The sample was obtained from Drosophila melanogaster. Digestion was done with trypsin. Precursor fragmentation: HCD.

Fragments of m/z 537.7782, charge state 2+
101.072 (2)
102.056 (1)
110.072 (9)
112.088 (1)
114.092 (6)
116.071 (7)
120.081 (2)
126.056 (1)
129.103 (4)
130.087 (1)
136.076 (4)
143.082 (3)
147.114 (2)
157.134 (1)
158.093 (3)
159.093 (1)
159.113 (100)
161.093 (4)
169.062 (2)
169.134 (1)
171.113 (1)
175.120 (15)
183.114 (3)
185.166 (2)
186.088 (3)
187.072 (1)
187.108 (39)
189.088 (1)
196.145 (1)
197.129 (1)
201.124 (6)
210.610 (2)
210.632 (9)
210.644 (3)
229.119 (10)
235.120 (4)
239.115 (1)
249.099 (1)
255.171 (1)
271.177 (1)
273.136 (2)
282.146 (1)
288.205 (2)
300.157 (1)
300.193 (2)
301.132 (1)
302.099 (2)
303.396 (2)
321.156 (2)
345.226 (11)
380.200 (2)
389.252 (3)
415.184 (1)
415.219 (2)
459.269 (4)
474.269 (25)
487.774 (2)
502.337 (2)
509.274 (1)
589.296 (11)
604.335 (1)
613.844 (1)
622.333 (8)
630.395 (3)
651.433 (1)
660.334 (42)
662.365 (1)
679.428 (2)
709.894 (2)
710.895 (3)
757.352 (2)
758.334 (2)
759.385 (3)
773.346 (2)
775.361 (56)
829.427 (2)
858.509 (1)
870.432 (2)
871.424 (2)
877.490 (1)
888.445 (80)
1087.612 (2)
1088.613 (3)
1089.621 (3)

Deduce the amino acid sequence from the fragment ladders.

With m/z 537.7782 and charge 2+, the precursor has a neutral mass of 1073.542 Da.

Starting from water plus a proton (19.018), the y series reads from the C-terminus:
y1 175.120: +156.102 = R
y2 288.205: +113.085 = L/I
y3 345.226: +57.021 = G
y4 474.269: +129.043 = E
y5 589.296: +115.027 = D
y6 660.334: +71.038 = A
y7 775.361: +115.027 = D
y8 888.445: +113.084 = L/I
Gap between the last y ion and the whole peptide (MH+): 186.10 = a gap, perhaps S + V

b series | from N-terminus | start H+ (1.007):
b2 187.108: +186.101 = a gap, perhaps S + V
b3 300.193: +113.085 = L/I
b4 415.219: +115.026 = D

These singly charged ions give only part of the sequence: [186.101]LDADEGLR. Read L as L or I.

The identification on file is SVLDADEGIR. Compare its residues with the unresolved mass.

Gap 186.101 -> SV (186.100)
Peptide mass: 1073.535 Da (calculated).

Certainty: near certain
Peak labels: a2 159.113, y8 888.445, y7 775.361, y6 660.334, b2 187.108, y4 474.269, y1 175.120, y3 345.226, y5 589.296, internal LD 229.119, internal LD-28 201.124, y1-17 158.093, internal DAD 302.099, y8-18 870.432, y7-17 758.334, b3 300.193, y7-18 757.352, y8-17 871.424, y2 288.205, b4 415.219, internal LDA 300.157, internal GI 171.113, internal LDAD 415.184, imm(R-17) 112.088, imm(E) 102.056, internal DA 187.072, y2-17 271.177